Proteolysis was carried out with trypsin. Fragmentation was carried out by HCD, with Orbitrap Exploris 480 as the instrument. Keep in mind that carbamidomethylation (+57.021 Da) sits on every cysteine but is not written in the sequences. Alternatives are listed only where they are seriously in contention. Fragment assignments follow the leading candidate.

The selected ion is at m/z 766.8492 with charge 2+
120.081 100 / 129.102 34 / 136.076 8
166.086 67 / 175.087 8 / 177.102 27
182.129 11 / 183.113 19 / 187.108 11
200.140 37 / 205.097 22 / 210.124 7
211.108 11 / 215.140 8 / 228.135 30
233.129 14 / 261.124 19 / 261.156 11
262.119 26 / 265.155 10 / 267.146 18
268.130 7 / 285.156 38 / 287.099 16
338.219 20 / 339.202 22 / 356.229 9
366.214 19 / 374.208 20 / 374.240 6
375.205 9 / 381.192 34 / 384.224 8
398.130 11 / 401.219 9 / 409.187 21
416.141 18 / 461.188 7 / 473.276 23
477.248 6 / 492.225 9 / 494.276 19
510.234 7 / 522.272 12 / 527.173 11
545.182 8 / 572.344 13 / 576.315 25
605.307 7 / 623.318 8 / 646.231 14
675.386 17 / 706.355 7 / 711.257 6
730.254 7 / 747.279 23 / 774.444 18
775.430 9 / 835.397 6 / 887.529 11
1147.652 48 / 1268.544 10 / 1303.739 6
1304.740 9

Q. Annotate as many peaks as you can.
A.
y1 +F: 166.086
y2 +V: 265.155
b2 +GF: 205.097
b3 +G: 262.119
b4 +F: 409.187
b5 +I: 522.272
b6 +T: 623.318
b12: 1268.544
b6-H2O: 605.307
b7-H2O: 706.355
b8-H2O: 835.397
a2: 177.102
a4: 381.192
a5: 494.276
internal-GND: 287.099
internal-EGND: 416.141
internal-TTEE: 461.188
immonium F: 120.081

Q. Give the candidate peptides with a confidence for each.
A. GFGFITTEEGNDVF
Confidence: secure, 99%
Runners-up: none

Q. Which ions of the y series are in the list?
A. y1 and y2.

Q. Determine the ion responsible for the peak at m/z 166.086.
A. The peak at m/z 166.086 is assigned to y1, which represents the last residue (F), charge 1+.

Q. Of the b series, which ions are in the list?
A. b2, b3, b4, b5, b6 and b12.

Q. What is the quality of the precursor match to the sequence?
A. Compared with the calculated m/z (766.8488), the error amounts to +0.5 ppm.